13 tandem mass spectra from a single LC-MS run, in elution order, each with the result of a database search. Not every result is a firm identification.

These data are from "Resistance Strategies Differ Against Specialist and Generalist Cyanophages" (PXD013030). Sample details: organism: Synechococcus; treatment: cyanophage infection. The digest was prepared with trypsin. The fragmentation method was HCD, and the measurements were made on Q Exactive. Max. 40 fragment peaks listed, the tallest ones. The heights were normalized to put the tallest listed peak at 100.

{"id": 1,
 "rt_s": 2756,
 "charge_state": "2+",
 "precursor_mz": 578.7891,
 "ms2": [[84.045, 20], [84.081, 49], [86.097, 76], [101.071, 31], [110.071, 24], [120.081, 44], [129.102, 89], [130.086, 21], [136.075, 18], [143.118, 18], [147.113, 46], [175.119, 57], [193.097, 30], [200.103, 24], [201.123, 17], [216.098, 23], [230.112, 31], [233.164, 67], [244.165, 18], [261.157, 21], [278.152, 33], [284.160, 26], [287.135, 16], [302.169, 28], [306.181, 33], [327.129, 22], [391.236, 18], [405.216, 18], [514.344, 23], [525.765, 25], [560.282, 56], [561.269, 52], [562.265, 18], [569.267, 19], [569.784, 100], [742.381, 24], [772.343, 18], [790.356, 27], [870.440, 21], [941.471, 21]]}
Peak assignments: immonium Q-NH3 84.045 | a1 101.071 | internal AGA 200.103 | b2 216.098 | y2 230.112 | b3 287.135 | b4-NH3 327.129 | precursor-H2O^2 569.784 | y7 742.381 | b9 870.440 | y10 941.471
Candidate sequences:
1. QSAGATRPTGPN (50%)

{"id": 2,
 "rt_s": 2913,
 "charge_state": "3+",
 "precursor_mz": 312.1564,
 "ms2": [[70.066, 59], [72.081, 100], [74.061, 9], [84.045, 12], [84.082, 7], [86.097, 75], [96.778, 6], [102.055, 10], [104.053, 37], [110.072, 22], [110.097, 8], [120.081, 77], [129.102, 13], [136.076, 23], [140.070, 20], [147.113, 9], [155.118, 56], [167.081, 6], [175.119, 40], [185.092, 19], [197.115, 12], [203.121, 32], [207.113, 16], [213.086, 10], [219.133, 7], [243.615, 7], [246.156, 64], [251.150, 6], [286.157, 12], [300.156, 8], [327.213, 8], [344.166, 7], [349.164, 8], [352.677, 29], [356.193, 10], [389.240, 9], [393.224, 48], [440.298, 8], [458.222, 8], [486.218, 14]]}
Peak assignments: immonium P 70.066 | immonium V 72.081 | immonium L/I 86.097 | immonium M 104.053 | immonium H 110.072 | a2 203.121 | y2 219.133 | internal HL 251.150 | y6-NH3^2 344.166 | internal PNH 349.164 | y6^2 352.677 | y3 356.193 | internal PNHH 486.218
Candidate sequences:
1. VMPNHHLS (30%)

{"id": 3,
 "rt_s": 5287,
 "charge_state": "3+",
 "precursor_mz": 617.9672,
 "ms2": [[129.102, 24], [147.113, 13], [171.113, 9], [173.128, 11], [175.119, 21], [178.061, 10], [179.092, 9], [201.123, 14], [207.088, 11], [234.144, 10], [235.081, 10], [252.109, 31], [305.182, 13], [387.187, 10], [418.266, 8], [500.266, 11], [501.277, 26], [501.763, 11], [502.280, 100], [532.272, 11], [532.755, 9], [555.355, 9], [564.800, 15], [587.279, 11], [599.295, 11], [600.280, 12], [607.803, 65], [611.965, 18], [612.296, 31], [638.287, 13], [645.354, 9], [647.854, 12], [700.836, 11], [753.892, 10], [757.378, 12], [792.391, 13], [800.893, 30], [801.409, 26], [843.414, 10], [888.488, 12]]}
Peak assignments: y1-H2O 129.102 | y1 147.113 | b2 252.109 | y3-NH3 387.187 | y8^2 501.763 | y10-NH3^2 599.295 | y10^2 607.803 | precursor-H2O^3 611.965 | precursor-NH3^3 612.296 | b6 638.287 | y12^2 700.836 | y13^2 757.378 | y14^2 800.893
Candidate sequences:
1. GH[Carbamidomethyl]SLADPDELRAEQEK (25%)
2. [Carbamidomethyl]-GHSLADPDELRAEQEK (15%)

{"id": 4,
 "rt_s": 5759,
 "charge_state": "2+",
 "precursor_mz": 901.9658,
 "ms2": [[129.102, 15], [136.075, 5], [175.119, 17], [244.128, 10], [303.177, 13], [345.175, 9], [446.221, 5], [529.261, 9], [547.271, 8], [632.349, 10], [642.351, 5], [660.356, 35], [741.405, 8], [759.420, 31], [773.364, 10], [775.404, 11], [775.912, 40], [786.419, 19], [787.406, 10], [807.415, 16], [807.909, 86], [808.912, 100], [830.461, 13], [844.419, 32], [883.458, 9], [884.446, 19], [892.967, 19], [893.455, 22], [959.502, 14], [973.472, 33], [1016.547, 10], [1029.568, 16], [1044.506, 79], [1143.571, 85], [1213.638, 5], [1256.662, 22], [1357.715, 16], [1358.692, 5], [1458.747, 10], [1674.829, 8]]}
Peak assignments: y1 175.119 | b2 244.128 | y3 303.177 | b3 345.175 | b4 446.221 | b5-H2O 529.261 | b5 547.271 | b6-H2O 642.351 | b6 660.356 | b7-H2O 741.405 | b7 759.420 | y8 787.406 | b8 830.461 | y9 844.419 | precursor-H2O^2 892.967 | precursor-NH3^2 893.455 | b9 959.502 | y10 973.472 | y11 1044.506 | y12 1143.571 | y13 1256.662 | y14 1357.715 | y15 1458.747 | y17 1674.829
Candidate sequences:
1. KDTTTIVAEGNEAAVGAR (99%)
Calculated mass: 1801.9170 Da
Precursor error: +0.0 ppm
Share of listed intensity explained: 58%
Order not fixed by the main ion series: N11-V15, G16-A17

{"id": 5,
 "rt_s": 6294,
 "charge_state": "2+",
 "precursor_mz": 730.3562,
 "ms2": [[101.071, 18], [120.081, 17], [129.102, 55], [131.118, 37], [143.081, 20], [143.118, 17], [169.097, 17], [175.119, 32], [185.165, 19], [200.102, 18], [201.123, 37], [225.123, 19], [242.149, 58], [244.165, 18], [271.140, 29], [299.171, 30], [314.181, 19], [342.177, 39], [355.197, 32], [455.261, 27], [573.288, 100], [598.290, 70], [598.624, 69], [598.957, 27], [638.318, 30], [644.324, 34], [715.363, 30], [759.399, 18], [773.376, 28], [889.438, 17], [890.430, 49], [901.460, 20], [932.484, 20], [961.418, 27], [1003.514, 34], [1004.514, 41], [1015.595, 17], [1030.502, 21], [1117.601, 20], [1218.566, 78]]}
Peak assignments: immonium Q 101.071 | b2-NH3 225.123 | b2 242.149 | b3 299.171 | internal PEK 355.197 | y5 573.288 | y6 644.324 | y7 715.363 | y9 901.460 | y10 1030.502 | y12 1218.566
Candidate sequences:
1. LQGMESVAAPEKEA (99%)
Calculated mass: 1458.7024 Da
Precursor error: -3.1 ppm
Share of listed intensity explained: 34%
Order not fixed by the main ion series: L1-Q2, S6-V7, P10-A14

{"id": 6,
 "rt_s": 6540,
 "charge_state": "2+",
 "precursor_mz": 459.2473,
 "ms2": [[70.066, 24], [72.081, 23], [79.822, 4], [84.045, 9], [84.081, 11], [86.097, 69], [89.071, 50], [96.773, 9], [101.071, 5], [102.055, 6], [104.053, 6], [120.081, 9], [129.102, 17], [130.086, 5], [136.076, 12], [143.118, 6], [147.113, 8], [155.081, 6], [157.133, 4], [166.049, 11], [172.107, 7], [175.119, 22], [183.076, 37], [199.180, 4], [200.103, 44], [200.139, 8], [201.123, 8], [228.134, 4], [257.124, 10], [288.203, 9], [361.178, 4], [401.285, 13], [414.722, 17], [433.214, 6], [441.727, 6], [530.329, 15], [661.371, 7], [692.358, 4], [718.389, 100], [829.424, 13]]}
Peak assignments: immonium E-H2O 84.045 | immonium L/I 86.097 | immonium Q 101.071 | immonium E 102.055 | immonium M 104.053 | a2 172.107 | y1 175.119 | b2-NH3 183.076 | b2 200.103 | b3 257.124 | y2 288.203 | y3 401.285 | y7-H2O^2 414.722 | y4 530.329 | y5 661.371 | y6 718.389 | y7-NH3 829.424
Candidate sequences:
1. AQGMELLR (99%)
Calculated mass: 916.4800 Da
Precursor error: +0.0 ppm
Share of listed intensity explained: 61%
Order not fixed by the main ion series: A1-Q2

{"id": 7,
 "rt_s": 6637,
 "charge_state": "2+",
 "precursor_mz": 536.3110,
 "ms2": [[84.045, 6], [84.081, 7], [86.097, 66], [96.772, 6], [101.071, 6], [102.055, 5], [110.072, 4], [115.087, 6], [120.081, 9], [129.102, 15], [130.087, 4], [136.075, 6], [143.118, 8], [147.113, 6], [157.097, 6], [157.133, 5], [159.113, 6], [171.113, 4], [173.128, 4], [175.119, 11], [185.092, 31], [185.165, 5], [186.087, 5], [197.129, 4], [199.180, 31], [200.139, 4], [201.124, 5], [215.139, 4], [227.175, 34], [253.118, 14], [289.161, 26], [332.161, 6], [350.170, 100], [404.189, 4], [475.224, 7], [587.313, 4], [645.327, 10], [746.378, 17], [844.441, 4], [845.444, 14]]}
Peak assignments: immonium L/I 86.097 | internal GI-CO 143.118 | internal GI 171.113 | internal VT-CO 173.128 | y1 175.119 | a2 199.180 | internal VT 201.124 | b2 227.175 | y2 289.161 | y3 404.189 | y4 475.224 | y6 645.327 | y7 746.378 | y8 845.444
Candidate sequences:
1. ILVTGIAN[Deamidated]NR (95%)
Calculated mass: 1070.6084 Da
Precursor error: -0.9 ppm
Share of listed intensity explained: 46%
Order not fixed by the main ion series: G5-I6

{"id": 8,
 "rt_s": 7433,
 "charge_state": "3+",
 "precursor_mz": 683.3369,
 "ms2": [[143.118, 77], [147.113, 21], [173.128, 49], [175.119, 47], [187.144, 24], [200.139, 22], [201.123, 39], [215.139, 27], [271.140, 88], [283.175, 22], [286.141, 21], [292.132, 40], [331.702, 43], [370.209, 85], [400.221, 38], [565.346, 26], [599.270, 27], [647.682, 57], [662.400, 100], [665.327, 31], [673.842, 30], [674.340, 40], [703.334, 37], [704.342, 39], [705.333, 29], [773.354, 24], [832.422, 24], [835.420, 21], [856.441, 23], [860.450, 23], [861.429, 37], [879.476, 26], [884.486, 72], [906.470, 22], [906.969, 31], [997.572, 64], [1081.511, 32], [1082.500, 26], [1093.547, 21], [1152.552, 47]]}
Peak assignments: y1 175.119 | y5^2 283.175 | internal PST 286.141 | y6^2 331.702 | y5 565.346 | y6 662.400 | y13-NH3^2 703.334 | y16-H2O^2 856.441
Candidate sequences:
1. TDTPLPSTDEQEAPPPVPR as its M+1 isotope (60%)

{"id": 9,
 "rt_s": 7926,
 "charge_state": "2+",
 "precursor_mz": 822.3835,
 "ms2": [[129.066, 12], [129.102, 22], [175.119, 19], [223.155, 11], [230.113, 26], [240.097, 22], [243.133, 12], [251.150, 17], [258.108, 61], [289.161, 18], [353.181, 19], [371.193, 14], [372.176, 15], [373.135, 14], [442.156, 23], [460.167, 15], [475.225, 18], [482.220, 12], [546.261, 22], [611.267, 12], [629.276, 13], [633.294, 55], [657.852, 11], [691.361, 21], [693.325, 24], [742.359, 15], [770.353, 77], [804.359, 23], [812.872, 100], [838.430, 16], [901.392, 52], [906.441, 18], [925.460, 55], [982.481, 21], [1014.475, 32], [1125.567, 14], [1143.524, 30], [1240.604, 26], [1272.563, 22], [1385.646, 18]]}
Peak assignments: internal AG 129.066 | y1 175.119 | a2 230.113 | b2-H2O 240.097 | internal LE 243.133 | b2 258.108 | y3 289.161 | b3-H2O 353.181 | b3 371.193 | internal LEE 372.176 | y5 475.225 | b4-H2O 482.220 | y6 546.261 | b5-H2O 611.267 | b5 629.276 | y7 633.294 | y13^2 693.325 | b6 742.359 | y8 770.353 | precursor-H2O^2 812.872 | y9 901.392 | y10 1014.475 | y11 1143.524 | y12 1272.563 | y13 1385.646
Candidate sequences:
1. EQLEELMHSAGEGGR as its M+1 isotope (99%)
Calculated mass: 1641.7417 Da
Share of listed intensity explained: 70%
Order not fixed by the main ion series: E1-Q2, G11-E12

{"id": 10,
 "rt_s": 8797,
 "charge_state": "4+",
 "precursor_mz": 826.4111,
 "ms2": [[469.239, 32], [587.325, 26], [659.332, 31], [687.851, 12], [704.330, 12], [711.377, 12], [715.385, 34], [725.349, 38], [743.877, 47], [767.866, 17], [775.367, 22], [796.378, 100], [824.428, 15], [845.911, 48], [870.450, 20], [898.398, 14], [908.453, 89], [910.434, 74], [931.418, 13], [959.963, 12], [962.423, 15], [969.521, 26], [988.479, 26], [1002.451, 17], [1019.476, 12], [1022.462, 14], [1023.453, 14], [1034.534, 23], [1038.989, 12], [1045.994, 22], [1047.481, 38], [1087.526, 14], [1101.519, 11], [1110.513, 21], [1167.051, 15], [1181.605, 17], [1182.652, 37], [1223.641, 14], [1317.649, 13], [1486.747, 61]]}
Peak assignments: y13^2 687.851 | y14^2 767.866 | y15^2 796.378 | y16^2 845.911 | b8 870.450 | y17^2 910.434 | y18^2 959.963 | b9 969.521 | y19^2 988.479 | y20^2 1045.994 | y21^2 1110.513 | y22^2 1167.051
Candidate sequences:
1. KMPQTGQVVLEDGVEVGC[Carbamidomethyl]GSTIDRPSVGETR as its M+1 isotope (90%)
Calculated mass: 3300.6078 Da
Share of listed intensity explained: 36%
Order not fixed by the main ion series: K1-V8, G19-R31

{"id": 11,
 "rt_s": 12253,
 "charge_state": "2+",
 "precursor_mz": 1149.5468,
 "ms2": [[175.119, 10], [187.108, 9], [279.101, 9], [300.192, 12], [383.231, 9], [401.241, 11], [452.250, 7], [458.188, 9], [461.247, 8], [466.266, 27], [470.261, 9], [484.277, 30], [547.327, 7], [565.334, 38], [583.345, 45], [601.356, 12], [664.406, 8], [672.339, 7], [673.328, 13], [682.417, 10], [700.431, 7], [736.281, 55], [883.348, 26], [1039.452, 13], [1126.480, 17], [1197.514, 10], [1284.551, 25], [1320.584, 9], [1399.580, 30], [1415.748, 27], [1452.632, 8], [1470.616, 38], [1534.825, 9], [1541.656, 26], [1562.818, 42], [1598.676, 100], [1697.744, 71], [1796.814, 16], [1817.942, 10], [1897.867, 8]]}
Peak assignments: b2 187.108 | y2 279.101 | b3 300.192 | b4-H2O 383.231 | b4 401.241 | internal PSASD 458.188 | b5-H2O 484.277 | b6-H2O 583.345 | b6 601.356 | b7-H2O 682.417 | b7 700.431 | y7 736.281 | y8 883.348 | y9 1039.452 | y10 1126.480 | y11 1197.514 | y12 1284.551 | y13 1399.580 | b15 1415.748 | y14 1470.616 | a16 1534.825 | y15 1541.656 | b16 1562.818 | y16 1598.676 | y17 1697.744 | y18 1796.814 | b19 1817.942 | y19 1897.867
Candidate sequences:
1. SVITTVVGAADSASRFPSASDME (99%)
Calculated mass: 2297.0845 Da
Precursor error: -2.4 ppm
Share of listed intensity explained: 82%
Order not fixed by the main ion series: S1-V2, P17-A19, S20-D21, M22-E23

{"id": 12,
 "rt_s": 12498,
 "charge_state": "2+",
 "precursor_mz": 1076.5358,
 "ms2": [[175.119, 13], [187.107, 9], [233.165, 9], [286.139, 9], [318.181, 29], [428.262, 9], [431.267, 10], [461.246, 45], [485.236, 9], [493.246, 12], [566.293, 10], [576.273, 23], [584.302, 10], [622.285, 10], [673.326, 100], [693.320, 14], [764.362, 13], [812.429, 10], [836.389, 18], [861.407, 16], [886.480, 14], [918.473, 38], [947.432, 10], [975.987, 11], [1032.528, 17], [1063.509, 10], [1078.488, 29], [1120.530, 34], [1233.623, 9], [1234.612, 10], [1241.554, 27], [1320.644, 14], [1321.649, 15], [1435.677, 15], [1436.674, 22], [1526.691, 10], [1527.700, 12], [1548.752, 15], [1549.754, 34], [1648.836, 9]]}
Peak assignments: b2 187.107 | b5-H2O 485.236 | y5 493.246 | b6-H2O 584.302 | y6 622.285 | y7 693.320 | y8 764.362 | y11 1063.509 | y12 1120.530 | y13 1233.623 | y14 1320.644 | y14 isotope 1321.649 | y15 1435.677 | y15 isotope 1436.674 | y16 1548.752 | y16 isotope 1549.754
Candidate sequences:
1. SVSQTVLDSLGGELAAEGGMTK as its M+2 isotope (99%)
Calculated mass: 2149.0573 Da
Share of listed intensity explained: 33%
Order not fixed by the main ion series: S1-V2, S3-V6, G12-L14, G18-K22

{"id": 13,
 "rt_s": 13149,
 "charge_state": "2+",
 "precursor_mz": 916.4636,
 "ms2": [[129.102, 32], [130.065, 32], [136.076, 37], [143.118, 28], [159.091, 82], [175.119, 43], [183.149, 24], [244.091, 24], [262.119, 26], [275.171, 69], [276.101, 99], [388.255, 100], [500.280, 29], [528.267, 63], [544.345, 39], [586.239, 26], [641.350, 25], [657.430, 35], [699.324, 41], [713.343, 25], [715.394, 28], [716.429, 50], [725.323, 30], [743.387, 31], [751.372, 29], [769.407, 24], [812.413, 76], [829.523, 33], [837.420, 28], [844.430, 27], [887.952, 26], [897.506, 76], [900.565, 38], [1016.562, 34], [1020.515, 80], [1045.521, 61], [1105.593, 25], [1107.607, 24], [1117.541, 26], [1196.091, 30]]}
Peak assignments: immonium W 159.091 | b6 713.343 | y7 725.323 | b7 812.413 | y10 1020.515 | b10 1107.607
Candidate sequences:
1. LIDQDQVPVVFGGWTSA (60%)